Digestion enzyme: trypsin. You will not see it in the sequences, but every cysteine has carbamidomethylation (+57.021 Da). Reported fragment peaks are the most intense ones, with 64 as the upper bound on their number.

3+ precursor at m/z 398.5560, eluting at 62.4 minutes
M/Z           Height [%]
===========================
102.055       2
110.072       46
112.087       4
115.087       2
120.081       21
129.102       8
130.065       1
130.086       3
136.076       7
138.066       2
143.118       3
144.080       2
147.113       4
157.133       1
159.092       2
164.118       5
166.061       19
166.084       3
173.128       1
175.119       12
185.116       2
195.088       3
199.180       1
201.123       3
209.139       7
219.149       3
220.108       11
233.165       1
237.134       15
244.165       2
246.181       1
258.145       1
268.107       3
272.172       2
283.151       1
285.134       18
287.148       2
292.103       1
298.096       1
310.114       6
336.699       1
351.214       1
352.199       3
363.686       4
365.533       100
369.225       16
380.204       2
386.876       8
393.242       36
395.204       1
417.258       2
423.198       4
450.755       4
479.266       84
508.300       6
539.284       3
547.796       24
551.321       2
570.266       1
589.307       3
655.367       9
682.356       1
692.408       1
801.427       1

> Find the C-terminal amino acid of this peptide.
Arginine, symbol R.

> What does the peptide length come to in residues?
10 residues long.

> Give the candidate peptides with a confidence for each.
VHGDIFRPPR (99%)

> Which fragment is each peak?
110.072 is immonium H, 112.087 is immonium R-NH3, 120.081 is immonium F, 175.119 is y1, 185.116 is y3^2+, 195.088 is int. HG, 209.139 is a2, 237.134 is b2, 272.172 is y2, 310.114 is int. HGD, 336.699 is y5^2+, 351.214 is y3-H2O, 352.199 is y3-NH3, 365.533 is y9^3+, 369.225 is y3, 393.242 is y6^2+, 417.258 is int. IFR, 423.198 is int. HGDI, 450.755 is y7^2+, 479.266 is y8^2+, 508.300 is y4-NH3, 539.284 is y9-NH3^2+, 547.796 is y9^2+, 655.367 is y5-NH3